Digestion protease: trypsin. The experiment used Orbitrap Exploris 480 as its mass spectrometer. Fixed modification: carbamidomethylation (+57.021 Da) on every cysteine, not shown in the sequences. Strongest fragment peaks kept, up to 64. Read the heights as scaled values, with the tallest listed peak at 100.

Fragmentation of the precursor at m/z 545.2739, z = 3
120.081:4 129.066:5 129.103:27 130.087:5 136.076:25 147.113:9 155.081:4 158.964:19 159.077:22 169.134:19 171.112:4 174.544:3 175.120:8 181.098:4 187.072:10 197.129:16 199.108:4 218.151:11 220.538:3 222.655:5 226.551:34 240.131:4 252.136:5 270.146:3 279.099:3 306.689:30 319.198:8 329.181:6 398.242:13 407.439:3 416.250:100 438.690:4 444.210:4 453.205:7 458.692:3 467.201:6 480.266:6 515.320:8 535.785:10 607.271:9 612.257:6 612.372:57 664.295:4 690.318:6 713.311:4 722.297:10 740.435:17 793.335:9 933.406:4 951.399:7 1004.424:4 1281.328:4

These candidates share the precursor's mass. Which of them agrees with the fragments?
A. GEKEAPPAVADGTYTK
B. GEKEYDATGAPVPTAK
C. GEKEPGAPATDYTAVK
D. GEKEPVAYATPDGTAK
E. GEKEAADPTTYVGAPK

B, peptide GEKEYDATGAPVPTAK. Matched b and y fragment ions: 3 for A, 14 for B, 3 for C, 5 for D and 3 for E.

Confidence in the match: 99%
Peaks accounted for: y4 = 416.250 | y6 = 612.372 | y6 2+ = 306.689 | y1-H2O = 129.103 | imm. Y = 136.076 | a2 = 159.077 | int PV-CO = 169.134 | y8 = 740.435 | int PV = 197.129 | y4-H2O = 398.242 | y2 = 218.151 | b6 = 722.297 | b2 = 187.072 | b7 = 793.335 | y1 = 147.113 | b5 = 607.271 | y5 = 515.320 | y3 = 319.198 | b9 = 951.399 | b9-H2O 2+ = 467.201 | int PTA-H2O = 252.136 | int GA = 129.066 | y1-NH3 = 130.087 | int PT-H2O = 181.098 | b4 = 444.210 | b8-H2O 2+ = 438.690 | b10-H2O = 1004.424 | int PT = 199.108 | b9-H2O = 933.406 | int PT-CO = 171.112 | int PTA = 270.146 | int YD = 279.099